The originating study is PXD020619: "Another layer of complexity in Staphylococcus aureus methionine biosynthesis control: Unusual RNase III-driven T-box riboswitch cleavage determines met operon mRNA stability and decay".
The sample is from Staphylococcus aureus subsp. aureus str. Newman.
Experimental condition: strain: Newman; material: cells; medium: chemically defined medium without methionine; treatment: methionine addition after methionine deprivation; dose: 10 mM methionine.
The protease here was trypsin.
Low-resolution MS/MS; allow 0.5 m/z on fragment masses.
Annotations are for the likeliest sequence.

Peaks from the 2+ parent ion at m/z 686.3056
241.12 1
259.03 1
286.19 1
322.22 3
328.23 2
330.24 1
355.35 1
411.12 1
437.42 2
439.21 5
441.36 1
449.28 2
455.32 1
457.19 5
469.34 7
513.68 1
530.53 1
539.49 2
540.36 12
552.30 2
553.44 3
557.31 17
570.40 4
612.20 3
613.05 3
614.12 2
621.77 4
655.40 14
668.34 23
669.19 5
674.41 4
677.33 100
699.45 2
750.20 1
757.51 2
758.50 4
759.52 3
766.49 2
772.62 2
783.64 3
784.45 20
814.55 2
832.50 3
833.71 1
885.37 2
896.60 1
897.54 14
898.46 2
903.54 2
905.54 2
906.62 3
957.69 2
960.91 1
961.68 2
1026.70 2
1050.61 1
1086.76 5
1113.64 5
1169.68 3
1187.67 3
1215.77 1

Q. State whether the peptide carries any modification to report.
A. Affirmative: a heavy SILAC label on R11.

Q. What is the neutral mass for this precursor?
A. The calculation (m/z − 1.00728) × 2 returns 1370.597 Da.

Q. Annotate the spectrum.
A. y2 +HR[+10.0083] 322.22, y3 +F 469.34, y4 +A 540.36, y5 +D 655.40, y6 +E 784.45, y7 +L 897.54, y9 +SE 1113.64, y9++ 557.31, y10++ +E 621.77, b7 832.50, b10 +AFH 1187.67, b4-H2O 457.19, b5-H2O 570.40, b6-H2O 699.45, b8-H2O 885.37, b10-H2O 1169.68, precursor-H2O++ 677.33, y7 isotope 898.46

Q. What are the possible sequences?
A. EESELEDAFHR[+10.0083] (prob. 0.99)